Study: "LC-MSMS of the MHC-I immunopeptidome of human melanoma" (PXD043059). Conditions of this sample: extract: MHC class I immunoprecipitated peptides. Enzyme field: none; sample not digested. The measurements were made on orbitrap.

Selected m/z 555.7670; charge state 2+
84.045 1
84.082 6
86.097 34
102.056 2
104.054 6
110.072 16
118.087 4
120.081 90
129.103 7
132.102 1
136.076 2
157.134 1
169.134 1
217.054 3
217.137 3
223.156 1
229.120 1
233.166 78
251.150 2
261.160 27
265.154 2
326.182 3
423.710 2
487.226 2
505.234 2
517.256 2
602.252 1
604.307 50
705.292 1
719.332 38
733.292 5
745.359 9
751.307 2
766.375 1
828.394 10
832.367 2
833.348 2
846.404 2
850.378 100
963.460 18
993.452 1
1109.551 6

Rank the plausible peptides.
{"FLMDSRNEV": "near certain, 99%"}

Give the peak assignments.
118.087 -> y1, 604.307 -> y5, 719.332 -> y6, 850.378 -> y7, 963.460 -> y8, 261.160 -> b2, 993.452 -> b8, 229.120 -> y2-H2O, 832.367 -> y7-H2O, 833.348 -> y7-NH3, 846.404 -> b7-H2O, 233.166 -> a2, 487.226 -> int(SRNE), 84.045 -> immonium E-H2O, 86.097 -> immonium L/I, 102.056 -> immonium E, 104.054 -> immonium M, 120.081 -> immonium F

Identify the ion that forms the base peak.
m/z 850.378 is due to y7, that is, the last 7 residues (MDSRNEV), charge 1+.

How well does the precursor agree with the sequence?
The error is +1.7 ppm, given a calculated m/z of 555.7660.